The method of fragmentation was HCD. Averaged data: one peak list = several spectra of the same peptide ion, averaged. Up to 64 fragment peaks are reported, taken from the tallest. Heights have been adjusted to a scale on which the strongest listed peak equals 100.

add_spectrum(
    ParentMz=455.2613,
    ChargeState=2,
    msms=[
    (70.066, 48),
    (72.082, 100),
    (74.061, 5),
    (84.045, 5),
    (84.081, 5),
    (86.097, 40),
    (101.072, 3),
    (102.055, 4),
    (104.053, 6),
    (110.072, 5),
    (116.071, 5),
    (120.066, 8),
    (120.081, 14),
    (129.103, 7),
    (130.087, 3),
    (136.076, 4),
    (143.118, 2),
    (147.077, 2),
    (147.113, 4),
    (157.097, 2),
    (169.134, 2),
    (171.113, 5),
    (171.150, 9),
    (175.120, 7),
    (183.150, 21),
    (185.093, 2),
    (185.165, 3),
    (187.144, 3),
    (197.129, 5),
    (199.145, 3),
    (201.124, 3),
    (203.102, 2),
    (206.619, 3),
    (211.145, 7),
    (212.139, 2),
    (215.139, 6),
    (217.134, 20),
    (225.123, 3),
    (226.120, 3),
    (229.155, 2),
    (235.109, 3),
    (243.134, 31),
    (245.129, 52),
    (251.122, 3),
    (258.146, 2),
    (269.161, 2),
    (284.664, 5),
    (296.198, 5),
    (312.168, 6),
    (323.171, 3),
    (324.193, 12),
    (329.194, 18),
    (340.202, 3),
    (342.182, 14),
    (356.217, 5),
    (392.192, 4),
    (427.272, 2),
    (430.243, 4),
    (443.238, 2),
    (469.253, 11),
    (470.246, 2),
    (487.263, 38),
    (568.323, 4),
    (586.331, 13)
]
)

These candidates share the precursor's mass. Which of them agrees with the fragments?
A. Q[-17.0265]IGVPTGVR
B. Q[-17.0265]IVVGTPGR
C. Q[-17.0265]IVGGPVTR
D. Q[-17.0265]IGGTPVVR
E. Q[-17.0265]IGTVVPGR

Answer: B

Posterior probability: 99%
Peaks accounted for: 70.066 is immonium P, 72.082 is immonium V, 74.061 is immonium T, 84.045 is a1, 86.097 is immonium L/I, 129.103 is int(VG-CO), 157.097 is int(VG), 171.150 is int(VV-CO), 175.120 is y1, 197.129 is a2, 199.145 is int(VV), 206.619 is y4-H2O^2, 225.123 is b2, 258.146 is int(VGT), 284.664 is y6-H2O^2, 296.198 is a3, 312.168 is y3-NH3, 324.193 is b3, 329.194 is y3, 430.243 is y4, 469.253 is y5-H2O, 487.263 is y5, 568.323 is y6-H2O, 586.331 is y6